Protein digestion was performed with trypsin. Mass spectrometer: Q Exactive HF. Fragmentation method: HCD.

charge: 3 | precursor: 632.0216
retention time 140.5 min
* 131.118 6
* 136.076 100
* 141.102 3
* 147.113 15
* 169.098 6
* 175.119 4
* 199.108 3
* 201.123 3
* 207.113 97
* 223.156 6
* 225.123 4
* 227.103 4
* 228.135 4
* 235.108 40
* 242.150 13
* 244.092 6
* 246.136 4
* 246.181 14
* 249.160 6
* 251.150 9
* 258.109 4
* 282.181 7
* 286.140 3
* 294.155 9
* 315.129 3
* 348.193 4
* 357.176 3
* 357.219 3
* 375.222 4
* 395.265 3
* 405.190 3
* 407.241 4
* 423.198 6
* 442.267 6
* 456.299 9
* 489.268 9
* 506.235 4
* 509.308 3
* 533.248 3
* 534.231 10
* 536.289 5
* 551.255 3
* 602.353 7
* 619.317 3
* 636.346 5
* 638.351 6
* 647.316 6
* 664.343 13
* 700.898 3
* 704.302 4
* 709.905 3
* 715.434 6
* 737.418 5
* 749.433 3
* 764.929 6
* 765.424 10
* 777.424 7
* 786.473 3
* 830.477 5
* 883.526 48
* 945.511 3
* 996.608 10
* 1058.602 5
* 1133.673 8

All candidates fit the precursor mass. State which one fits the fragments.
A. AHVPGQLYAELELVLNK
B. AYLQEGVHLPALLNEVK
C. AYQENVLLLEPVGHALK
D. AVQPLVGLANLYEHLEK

AYLQEGVHLPALLNEVK, option B. Per candidate, the matched b and y ions number 2 for A, 15 for B, 3 for C and 2 for D.

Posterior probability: 99%
Annotation: 136.076 Y immonium, 141.102 internal PA-CO, 147.113 y(1), 169.098 internal PA, 207.113 a(2), 223.156 internal HL-CO, 228.135 internal LN, 235.108 b(2), 242.150 internal LQ, 244.092 internal NE, 246.181 y(2), 251.150 internal HL, 258.109 internal QE, 282.181 internal LPA, 286.140 internal EGV, 294.155 internal GVH, 315.129 internal QEG, 348.193 b(3), 357.176 internal LNE, 375.222 y(3), 395.265 internal LPAL, 407.241 internal GVHL, 423.198 internal EGVH, 442.267 y(8)++, 489.268 y(4), 509.308 internal PALLN, 602.353 y(5), 638.351 internal PALLNE, 700.898 y(13)-H2O++, 709.905 y(13)++, 715.434 y(6), 764.929 y(14)-H2O++, 765.424 y(14)-NH3++, 786.473 y(7), 830.477 y(15)++, 883.526 y(8), 996.608 y(9), 1133.673 y(10)